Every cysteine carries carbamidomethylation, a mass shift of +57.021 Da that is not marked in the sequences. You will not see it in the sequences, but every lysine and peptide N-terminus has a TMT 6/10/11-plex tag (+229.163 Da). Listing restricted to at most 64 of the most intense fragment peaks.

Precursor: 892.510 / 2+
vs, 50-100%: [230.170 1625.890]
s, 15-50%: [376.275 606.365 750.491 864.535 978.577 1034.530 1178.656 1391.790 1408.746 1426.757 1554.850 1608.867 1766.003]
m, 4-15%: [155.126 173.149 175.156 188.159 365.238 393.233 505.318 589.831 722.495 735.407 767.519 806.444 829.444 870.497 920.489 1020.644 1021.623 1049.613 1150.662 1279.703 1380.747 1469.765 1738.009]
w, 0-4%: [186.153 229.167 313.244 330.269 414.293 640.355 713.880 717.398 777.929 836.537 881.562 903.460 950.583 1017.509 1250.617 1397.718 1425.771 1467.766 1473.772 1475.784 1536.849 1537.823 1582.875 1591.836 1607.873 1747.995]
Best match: YKNNAETEK
Conf.: very strong
Mods: only the fixed ones
Molecular formula: C70[13C]12H133N16[15N]3O24
Theoretical neutral mass: 1783.0084 Da
Cleavages seen: 8 of 8
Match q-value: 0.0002
Measured neutral mass: 1783.005 Da
Order not shown by the fragments: none
Matched peaks:
intact tag	230.17
y1+	376.28
b8+	1408.75
b6+	1178.66
y3+	606.37
y8+	1391.79
b2+	750.49
y7+	1034.53
b4+	978.58
b3+	864.54
y5+	806.44
y2+	505.32
b5+	1049.61
y4+	735.41
b1+	393.23
y6+	920.49
b7+	1279.70
a2+	722.50
a6+	1150.66
a5+	1021.62
a1+	365.24
a8+	1380.75
b6++	589.83
y6-NH3+	903.46
y7-NH3+	1017.51
b7++	640.36
a4+	950.58
a3+	836.54
y4-H2O+	717.40

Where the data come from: Taxon: Staphylococcus aureus. Recorded for this sample: tmt mix: ticagrelor doses and temperatures (2D thermal proteome profiling). Digestion protease: trypsin. Instrument = Q Exactive.